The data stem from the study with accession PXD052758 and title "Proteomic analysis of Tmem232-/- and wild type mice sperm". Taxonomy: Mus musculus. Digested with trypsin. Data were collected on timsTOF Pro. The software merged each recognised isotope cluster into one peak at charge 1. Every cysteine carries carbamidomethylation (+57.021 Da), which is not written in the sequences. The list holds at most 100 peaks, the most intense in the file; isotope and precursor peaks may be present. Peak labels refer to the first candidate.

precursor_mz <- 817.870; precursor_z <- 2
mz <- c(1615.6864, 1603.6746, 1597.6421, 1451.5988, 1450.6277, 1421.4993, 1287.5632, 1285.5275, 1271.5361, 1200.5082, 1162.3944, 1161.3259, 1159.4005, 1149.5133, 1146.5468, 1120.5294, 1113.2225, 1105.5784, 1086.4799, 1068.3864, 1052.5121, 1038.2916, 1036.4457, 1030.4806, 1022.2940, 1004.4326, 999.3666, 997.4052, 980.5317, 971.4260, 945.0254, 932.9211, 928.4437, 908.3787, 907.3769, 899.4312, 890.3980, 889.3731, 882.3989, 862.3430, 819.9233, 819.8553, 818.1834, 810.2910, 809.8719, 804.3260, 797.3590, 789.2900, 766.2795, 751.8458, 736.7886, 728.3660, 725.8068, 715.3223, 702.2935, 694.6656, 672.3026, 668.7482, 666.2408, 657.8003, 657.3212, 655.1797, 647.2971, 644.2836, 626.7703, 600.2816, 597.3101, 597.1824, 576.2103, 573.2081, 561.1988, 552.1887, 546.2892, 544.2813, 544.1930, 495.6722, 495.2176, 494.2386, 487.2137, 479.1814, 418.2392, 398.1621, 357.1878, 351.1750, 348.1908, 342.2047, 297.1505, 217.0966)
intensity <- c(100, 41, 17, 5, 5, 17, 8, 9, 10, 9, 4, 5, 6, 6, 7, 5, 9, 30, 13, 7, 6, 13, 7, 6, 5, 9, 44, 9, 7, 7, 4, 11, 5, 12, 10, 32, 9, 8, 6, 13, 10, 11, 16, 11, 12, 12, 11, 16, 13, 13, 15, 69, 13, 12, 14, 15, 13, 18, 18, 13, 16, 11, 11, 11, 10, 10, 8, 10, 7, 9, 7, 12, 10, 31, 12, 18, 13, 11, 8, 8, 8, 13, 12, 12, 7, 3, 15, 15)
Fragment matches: {"544.2813": "y5", "728.3660": "y7 +PS", "899.4312": "y9 +GN", "1200.5082": "y12 +DGE", "1287.5632": "y13 +S", "644.2836": "y13²⁺", "1450.6277": "y14 +Y", "725.8068": "y14²⁺", "348.1908": "b3 +ALY", "907.3769": "b9", "1004.4326": "b10 +P", "882.3989": "y9-NH3", "889.3731": "b9-H2O"}
Rank 1: ALYSDGEGNPSPSQGR [85%]
PTMs: none; Calculated monoisotopic mass: 1633.7332 Da; Share of listed intensity explained: 19%; From protein: Collagen alpha-1(XII) chain (Col12a1, Q60847); Location: 2008-2023; Measured neutral mass: 1633.725 Da